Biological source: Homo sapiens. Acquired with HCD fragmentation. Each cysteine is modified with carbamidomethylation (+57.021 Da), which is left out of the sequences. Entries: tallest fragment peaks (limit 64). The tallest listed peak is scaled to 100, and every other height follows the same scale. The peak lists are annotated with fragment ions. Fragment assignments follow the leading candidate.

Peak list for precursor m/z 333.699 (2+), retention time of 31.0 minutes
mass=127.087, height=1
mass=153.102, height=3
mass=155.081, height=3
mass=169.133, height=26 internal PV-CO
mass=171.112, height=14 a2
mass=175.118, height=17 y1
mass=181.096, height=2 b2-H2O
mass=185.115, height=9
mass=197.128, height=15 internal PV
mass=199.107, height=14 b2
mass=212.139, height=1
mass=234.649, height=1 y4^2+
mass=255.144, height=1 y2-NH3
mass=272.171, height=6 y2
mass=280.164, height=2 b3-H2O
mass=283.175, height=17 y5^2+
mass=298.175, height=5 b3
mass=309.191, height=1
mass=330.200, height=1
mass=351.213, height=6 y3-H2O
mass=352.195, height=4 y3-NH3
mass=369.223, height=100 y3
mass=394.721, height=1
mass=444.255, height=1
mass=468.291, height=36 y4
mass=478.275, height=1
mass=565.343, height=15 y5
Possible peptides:
* TPVPPR - 99%
Modified residues: none; Theoretical neutral mass: 665.3861 Da; Matched intensity: 92%